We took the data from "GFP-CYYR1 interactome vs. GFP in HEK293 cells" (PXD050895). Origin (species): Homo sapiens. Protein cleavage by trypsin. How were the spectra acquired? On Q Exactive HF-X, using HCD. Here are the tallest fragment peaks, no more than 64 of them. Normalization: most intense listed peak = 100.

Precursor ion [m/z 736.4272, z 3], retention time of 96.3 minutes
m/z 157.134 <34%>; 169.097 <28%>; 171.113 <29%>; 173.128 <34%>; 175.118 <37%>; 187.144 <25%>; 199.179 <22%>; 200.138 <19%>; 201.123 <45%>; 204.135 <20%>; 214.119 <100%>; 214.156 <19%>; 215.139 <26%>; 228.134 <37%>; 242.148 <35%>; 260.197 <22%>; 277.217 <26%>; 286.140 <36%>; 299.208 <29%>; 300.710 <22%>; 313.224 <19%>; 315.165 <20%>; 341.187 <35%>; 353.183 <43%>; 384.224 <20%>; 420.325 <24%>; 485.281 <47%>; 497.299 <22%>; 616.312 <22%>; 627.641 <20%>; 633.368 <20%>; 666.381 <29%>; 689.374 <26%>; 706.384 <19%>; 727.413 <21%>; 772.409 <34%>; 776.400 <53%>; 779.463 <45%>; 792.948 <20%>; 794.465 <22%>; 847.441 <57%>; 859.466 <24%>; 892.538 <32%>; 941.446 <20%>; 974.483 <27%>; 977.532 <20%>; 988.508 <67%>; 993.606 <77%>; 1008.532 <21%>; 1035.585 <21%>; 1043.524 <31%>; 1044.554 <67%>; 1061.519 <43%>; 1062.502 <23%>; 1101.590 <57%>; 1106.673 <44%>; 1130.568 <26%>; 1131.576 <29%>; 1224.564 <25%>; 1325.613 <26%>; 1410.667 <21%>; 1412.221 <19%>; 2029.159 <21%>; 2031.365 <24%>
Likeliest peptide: KFQILNDEIITILDKYLK
Probability correct: 90%
Could also be: none close
Elemental formula: C104H171N23O29; Calculated mass: 2206.2613 Da; Error: -0.7 ppm; Bonds covered: 8 of 17; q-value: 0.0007; Measured neutral mass: 2206.260 Da; Stretches of unproven order: K1-D7, D14-Y16, L17-K18
Annotated peaks: y8 at 993.606 | b8 at 988.508 | b9 at 1101.590 | y6 at 779.463 | y9 at 1106.673 | y7 at 892.538 | y5 at 666.381 | b7 at 859.466 | y8(2+) at 497.299 | y2 at 260.197 | b6-NH3 at 727.413 | b12-NH3(2+) at 706.384